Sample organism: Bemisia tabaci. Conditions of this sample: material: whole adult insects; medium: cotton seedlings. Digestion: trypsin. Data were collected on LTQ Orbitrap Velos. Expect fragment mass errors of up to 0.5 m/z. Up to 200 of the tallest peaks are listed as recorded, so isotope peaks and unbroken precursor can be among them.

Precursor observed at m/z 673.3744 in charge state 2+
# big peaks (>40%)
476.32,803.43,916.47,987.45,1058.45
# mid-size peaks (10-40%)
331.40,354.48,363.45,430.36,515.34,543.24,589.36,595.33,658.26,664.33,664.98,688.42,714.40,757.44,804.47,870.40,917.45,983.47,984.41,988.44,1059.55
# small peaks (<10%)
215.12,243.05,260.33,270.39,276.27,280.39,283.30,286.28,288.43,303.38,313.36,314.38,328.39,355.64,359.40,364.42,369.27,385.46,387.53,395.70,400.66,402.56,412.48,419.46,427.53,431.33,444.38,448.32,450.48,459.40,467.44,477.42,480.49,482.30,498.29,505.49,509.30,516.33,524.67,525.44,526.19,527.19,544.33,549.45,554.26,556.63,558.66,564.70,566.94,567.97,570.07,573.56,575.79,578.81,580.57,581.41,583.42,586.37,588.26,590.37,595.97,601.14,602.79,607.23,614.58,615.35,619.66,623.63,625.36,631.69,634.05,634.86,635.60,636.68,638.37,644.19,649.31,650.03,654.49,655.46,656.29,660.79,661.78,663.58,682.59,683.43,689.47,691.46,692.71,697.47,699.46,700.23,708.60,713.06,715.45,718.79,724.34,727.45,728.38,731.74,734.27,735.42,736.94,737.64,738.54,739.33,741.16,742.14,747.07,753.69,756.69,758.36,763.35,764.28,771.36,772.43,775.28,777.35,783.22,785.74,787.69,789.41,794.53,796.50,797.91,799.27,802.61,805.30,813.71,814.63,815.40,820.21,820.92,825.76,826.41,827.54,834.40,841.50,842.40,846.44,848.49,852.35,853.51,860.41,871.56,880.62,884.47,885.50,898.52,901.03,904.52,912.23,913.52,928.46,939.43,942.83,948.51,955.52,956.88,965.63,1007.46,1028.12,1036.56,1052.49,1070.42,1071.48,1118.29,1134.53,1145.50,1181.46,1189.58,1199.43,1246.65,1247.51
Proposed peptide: VGMAAIDVLLSEK (99%)
Mods: none | Bonds covered: 10 of 12 | Protein's organism: Bemisia tabaci | Measured neutral mass: 1344.734 Da | Residues the ladder does not order: S11-K13
Labelled peaks: 430.36 is b5 | 431.33 is b5 iso1 | 476.32 is y4 | 477.42 is y4 iso1 | 543.24 is b6 | 544.33 is b6 iso1 | 589.36 is y5 | 590.37 is y5 iso1 | 595.33 is y11²⁺ | 658.26 is b7 | 664.33 is parent-H2O²⁺ | 688.42 is y6 | 689.47 is y6 iso1 | 739.33 is b8-H2O | 757.44 is b8 | 758.36 is b8 iso1 | 803.43 is y7 | 804.47 is y7 iso1 | 870.40 is b9 | 871.56 is b9 iso1 | 898.52 is y8-H2O | 916.47 is y8 | 917.45 is y8 iso1 | 983.47 is b10 | 984.41 is b10 iso1 | 987.45 is y9 | 988.44 is y9 iso1 | 1058.45 is y10 | 1059.55 is y10 iso1 | 1189.58 is y11 | 1246.65 is y12